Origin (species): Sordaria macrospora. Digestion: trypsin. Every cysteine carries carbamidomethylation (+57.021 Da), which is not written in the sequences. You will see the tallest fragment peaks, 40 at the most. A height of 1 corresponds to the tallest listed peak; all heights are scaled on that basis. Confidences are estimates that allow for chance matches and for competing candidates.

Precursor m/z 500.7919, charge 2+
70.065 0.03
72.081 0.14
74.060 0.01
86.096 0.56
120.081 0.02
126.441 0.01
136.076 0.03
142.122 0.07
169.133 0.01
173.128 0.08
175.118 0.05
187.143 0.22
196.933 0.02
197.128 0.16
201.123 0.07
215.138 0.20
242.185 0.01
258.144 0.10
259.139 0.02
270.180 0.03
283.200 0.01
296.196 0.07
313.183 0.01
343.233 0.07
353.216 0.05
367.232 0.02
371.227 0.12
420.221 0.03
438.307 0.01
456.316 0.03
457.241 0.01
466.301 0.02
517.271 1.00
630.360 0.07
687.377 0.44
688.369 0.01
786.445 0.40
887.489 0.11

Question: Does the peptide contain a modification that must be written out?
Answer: None to report.

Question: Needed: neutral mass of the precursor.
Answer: The value is 999.569 Da, the product of (m/z − 1.00728) and 2.

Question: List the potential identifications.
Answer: ITVGIPSSAR
Confidence: very high

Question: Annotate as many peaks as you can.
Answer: immonium P at 70.065 | immonium V at 72.081 | immonium T at 74.060 | immonium L/I at 86.096 | TV-CO internal at 173.128 | y1 at 175.118 | a2 at 187.143 | b2-H2O at 197.128 | TV internal at 201.123 | b2 at 215.138 | TVG internal at 258.144 | y5²⁺ at 259.139 | VGI internal at 270.180 | b3-H2O at 296.196 | a4 at 343.233 | b4-H2O at 353.216 | VGIP internal at 367.232 | b4 at 371.227 | y4 at 420.221 | b5-H2O at 466.301 | y5 at 517.271 | y6 at 630.360 | y7 at 687.377 | y8 at 786.445 | y9 at 887.489

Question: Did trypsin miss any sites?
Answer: Missed cleavages: none.